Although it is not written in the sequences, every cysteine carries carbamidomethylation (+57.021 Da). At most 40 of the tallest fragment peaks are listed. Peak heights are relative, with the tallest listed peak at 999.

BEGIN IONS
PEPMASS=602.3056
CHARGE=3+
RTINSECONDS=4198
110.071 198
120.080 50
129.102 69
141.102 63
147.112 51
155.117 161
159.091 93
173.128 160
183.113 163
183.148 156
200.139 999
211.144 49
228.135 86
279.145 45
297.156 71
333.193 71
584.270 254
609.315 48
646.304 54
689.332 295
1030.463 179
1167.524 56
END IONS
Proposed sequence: NISIPIHNFYSDAWK [very likely]
Modifications: none | Formula: C85H121N21O23 | Precursor mass error: +0.3 ppm | Intensity explained: 81% | Bond coverage: 6 of 14 | Observed mass: 1803.895 Da | Residues the ladder does not order: N1-I2, S3-I4, P5-I6, N8-A13
Identified fragments: immonium H 110.071 | immonium F 120.080 | y1-H2O 129.102 | y1 147.112 | immonium W 159.091 | internal IP-CO 183.148 | a2 200.139 | internal IP 211.144 | b2 228.135 | b3-H2O 297.156 | y2 333.193 | y9++ 584.270 | internal PIHNF 609.315 | y11++ 689.332 | y8 1030.463 | y9 1167.524

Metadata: Recorded for this sample: organism: Medusavirus; material: purified virus particles; extract: whole virion proteins, tryptic digest; genome: AP018495. The digest was prepared with trypsin. For these measurements the instrument was Q Exactive Plus.